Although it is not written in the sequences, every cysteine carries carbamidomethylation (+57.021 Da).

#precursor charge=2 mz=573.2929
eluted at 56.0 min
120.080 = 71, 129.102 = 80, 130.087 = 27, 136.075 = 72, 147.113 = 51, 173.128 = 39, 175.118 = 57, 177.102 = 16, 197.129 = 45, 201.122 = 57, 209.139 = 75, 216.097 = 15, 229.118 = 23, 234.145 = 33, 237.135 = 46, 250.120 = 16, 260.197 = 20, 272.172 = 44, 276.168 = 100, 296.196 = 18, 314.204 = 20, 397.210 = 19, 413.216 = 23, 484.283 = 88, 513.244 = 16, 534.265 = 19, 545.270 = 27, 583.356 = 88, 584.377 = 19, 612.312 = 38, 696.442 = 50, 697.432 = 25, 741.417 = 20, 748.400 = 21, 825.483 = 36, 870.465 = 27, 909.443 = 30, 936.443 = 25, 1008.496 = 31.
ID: HVDLFHYSK [90%]
Mods: none | Calculated mass: 1144.5665 Da | Error: +4.1 ppm | Explained intensity: 40% | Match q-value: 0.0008 | Organism: Rattus norvegicus | Measured neutral mass: 1144.571 Da | Residues whose order the peaks leave open: D3-F5
Explained peaks: 147.11 [y(1) +K], 234.15 [y(2) +S], 397.21 [y(3) +Y], 534.27 [y(4) +H], 909.44 [y(7) +DLF], 1008.50 [y(8) +V], 237.14 [b(2) +HV], 612.31 [b(5) +DLF], 129.10 [y(1)-H2O], 130.09 [y(1)-NH3], 209.14 [a(2)], 513.24 [int DLFH], 120.08 [immonium F], 136.08 [immonium Y]

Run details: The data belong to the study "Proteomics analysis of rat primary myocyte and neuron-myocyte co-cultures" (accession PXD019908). This sample is of Rattus norvegicus origin. Digested with trypsin. Note that the instrument was Q Exactive.